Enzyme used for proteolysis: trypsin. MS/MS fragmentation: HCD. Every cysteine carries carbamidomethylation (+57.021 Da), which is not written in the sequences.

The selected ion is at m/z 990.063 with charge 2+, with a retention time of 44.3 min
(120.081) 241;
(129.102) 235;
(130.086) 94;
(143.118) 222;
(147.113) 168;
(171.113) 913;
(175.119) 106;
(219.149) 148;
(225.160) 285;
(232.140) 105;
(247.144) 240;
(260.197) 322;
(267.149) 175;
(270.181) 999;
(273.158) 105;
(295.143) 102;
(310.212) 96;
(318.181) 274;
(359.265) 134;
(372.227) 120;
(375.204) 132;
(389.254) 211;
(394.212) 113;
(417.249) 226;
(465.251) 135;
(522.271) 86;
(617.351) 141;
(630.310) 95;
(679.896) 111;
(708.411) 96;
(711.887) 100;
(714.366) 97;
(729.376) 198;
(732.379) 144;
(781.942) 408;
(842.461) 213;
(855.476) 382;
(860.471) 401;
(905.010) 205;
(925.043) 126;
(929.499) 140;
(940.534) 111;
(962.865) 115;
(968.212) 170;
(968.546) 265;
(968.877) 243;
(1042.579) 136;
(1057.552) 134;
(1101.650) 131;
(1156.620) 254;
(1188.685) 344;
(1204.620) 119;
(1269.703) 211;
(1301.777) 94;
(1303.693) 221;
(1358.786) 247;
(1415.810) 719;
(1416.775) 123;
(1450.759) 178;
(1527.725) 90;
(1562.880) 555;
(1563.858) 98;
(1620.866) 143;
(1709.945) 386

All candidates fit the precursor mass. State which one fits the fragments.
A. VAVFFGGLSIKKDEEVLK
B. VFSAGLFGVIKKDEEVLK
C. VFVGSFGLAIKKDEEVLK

Option A: VAVFFGGLSIKKDEEVLK. Matched ions (b and y): 23 for A, 10 for B and 10 for C.

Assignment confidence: secure
Explained peaks:
mz,ion
270.181,b3
171.113,b2
1415.810,y13
1562.880,y14
781.942,y14^2+
860.471,y7
1709.945,y15
855.476,y15^2+
1188.685,y10
260.197,y2
318.181,int. AVF
1358.786,y12
120.081,immonium F
247.144,int. VF
129.102,y1-H2O
417.249,b4
143.118,a2
842.461,y7-H2O
389.254,a4
905.010,y16^2+
267.149,int. FF-CO
147.113,y1
219.149,int. VF-CO
732.379,y6
1620.866,b15
617.351,y5
465.251,int. AVFF
359.265,y3
375.204,int. FGGL
1101.650,y9
372.227,int. KKD
394.212,int. VFF
940.534,y17^2+
679.896,y12^2+
295.143,int. FF
714.366,y6-H2O
708.411,y13^2+
130.086,y1-NH3
1301.777,y11